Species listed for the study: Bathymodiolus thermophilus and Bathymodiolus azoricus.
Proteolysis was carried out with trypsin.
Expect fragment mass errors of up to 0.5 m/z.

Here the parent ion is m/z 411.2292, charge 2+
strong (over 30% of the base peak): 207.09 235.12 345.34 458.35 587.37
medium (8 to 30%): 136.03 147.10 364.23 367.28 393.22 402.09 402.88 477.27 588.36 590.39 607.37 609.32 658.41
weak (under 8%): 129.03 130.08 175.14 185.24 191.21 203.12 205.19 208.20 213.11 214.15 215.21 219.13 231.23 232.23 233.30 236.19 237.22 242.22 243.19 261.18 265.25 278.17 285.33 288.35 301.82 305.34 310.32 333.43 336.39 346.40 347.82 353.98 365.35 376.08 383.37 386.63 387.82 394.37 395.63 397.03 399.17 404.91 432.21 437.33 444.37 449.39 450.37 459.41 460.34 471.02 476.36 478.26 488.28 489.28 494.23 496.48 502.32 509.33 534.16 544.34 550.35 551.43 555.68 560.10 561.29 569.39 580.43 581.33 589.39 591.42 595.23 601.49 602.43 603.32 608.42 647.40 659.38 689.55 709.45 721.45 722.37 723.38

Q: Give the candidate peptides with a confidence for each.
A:
- YAELGLR, 0.98

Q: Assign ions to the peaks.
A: y1 at 175.14; a2 at 207.09; b2 at 235.12; y3 at 345.34; b3 at 364.23; b3 iso1 at 365.35; prec-18^2+ at 402.09; y4 at 458.35; y4 iso1 at 459.41; b4 at 477.27; b4 iso1 at 478.26; y5-18 at 569.39; y5 at 587.37; y5 iso1 at 588.36; b6 at 647.40; y6 at 658.41; y6 iso1 at 659.38

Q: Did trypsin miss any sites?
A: There are none.

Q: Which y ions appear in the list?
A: y1, y3, y4, y5 and y6.